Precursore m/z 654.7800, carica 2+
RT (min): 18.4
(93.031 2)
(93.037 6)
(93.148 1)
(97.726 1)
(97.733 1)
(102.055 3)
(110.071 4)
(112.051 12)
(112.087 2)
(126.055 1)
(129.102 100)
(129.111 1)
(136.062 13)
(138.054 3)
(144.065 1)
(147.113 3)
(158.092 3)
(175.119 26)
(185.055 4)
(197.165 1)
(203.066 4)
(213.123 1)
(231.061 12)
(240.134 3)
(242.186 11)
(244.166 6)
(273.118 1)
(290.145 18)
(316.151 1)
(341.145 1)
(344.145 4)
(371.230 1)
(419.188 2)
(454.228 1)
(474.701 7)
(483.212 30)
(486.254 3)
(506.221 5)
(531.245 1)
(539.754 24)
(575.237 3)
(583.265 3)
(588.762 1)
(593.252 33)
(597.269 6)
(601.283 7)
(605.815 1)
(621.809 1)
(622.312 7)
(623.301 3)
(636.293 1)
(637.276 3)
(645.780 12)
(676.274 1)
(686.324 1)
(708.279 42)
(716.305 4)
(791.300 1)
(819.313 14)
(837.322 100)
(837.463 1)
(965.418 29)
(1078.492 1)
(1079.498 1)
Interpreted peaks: y1 = 175.12, y2 = 290.15, y3 = 419.19, y4 = 506.22, y5 = 593.25, y6 = 708.28, y7 = 837.32, y8 = 965.42, y8^2 = 483.21, y9 = 1078.49, y9^2 = 539.75, y10^2 = 597.27, b2 = 231.06, b3 = 344.15, b5 = 601.28, b6 = 716.31, y1-NH3 = 158.09, y2-NH3 = 273.12, y5-H2O = 575.24, y7-H2O = 819.31, y8-NH3^2 = 474.70, y9-NH3^2 = 531.25, b4-H2O = 454.23, a2 = 203.07, a3 = 316.15, parent-H2O^2 = 645.78, int LK = 242.19, int LKE = 371.23, int DLKE = 486.25, Imm-E = 102.06, Imm-R-NH3 = 112.09, y9+i = 1079.50
Proposed peptides:
1) DDLKEDSSEDR [99%]
Mods: none
Elemental formula: C50H81N15O26
Theoretical neutral mass: 1307.5477 Da
Precursor error: -1.7 ppm
Intensity explained: 68%
Cleavages seen: 10 of 10
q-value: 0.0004
Organism: Mus musculus
Precursor neutral mass: 1307.545 Da

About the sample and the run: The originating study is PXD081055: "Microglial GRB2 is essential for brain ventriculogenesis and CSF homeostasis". organism=Mus musculus. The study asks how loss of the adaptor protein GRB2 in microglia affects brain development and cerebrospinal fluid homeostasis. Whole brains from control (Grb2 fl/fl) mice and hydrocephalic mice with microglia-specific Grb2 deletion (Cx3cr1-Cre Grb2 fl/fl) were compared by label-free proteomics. Sample details: material: whole brain; genotype: microglia-specific Grb2 knockout (Cx3cr1-Cre Grb2 fl/fl); health: hydrocephalus. The digesting enzyme was trypsin. The spectra come from Q Exactive Plus, and fragmentation was by HCD.